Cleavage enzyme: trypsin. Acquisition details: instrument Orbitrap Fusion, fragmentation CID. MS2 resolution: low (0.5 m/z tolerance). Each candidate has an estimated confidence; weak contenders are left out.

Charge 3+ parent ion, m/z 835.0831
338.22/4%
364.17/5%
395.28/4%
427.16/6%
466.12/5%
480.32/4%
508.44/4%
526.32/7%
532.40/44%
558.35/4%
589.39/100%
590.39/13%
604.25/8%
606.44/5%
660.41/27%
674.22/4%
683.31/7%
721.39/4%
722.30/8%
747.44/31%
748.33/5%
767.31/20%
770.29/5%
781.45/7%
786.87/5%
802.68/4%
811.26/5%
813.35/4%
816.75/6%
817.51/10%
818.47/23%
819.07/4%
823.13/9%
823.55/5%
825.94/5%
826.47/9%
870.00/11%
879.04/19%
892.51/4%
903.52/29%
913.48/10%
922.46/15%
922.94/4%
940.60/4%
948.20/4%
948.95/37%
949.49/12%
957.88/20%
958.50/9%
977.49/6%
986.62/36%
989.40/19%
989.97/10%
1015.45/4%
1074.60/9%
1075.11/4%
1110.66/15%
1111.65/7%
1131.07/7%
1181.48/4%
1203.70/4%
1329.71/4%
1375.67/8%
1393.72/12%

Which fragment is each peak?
{"y4+": 532.40, "y5+ +G": 589.39, "y6+ +A": 660.41, "y7+ +S": 747.44, "y8+ +A": 818.47, "y10+ +YE": 1110.66, "y18++": 989.40, "y20++ +GI": 1074.60, "y21++ +L": 1131.07, "b5+": 526.32, "b11++": 604.25, "b13+ +SV": 1393.72, "b16++ +YEA": 879.04, "b17++ +S": 922.46, "b18++ +A": 957.88, "b19++ +G": 986.62, "b3-H2O+": 338.22, "b4-H2O+": 395.28, "b5-H2O+": 508.44, "b13-H2O+": 1375.67, "b16-H2O++": 870.00, "b17-H2O++": 913.48, "b18-H2O++": 948.95, "b19-H2O++": 977.49, "y5+ isotope": 590.39, "y7+ isotope": 748.33, "y10+ isotope": 1111.65}

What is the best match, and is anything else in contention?
ELLGISEEQAHSVYEASAGPIFR (confidence 0.99)

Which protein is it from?
Uncharacterized protein (AB1Y20_003908, A0AB34J558), residues 533 to 555.

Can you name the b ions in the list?
b5, b11, b13, b16, b17, b18 and b19.